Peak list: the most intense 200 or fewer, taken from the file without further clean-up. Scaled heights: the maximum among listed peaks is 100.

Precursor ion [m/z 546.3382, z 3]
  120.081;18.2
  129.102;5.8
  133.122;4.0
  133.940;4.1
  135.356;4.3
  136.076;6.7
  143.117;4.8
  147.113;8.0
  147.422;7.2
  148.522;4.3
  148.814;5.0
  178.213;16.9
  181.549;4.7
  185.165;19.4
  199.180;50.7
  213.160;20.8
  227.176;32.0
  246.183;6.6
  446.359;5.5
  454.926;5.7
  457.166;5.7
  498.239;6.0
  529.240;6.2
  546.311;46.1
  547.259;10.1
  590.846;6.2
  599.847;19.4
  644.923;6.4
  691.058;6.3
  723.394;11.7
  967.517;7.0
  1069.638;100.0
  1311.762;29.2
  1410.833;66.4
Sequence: LLVIEPEQRLSLVK [probable, 90%]
Modified residues: none
Molecular formula: C75H133N19O21
Monoisotopic mass: 1635.9923 Da
Matched intensity: 64%
Cleavages seen: 6 of 13
Protein's organism: Trichoplusia ni
Measured neutral mass: 1635.993 Da
Residues the ladder does not order: P6-L12
Annotated peaks: 147.113 is y1, 246.183 is y2, 1069.638 is y9, 599.847 is y10²⁺, 1311.762 is y11, 1410.833 is y12, 227.176 is b2, 129.102 is y1-H2O, 199.180 is a2, 185.165 is internal-LV-CO, 213.160 is internal-LV

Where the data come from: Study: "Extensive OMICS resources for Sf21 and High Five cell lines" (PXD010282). Species in the dataset: Spodoptera frugiperda and Trichoplusia ni. Experimental condition: strain: High Five; material: cells; extract: tryptic peptides, high pH reversed-phase prefractionated; method: MaxQuant Andromeda peak list, HCD FTMS. The peptides come from proteins digested with trypsin. Multiply charged fragments may be listed at their singly charged m/z, since the data were charge-deconvoluted.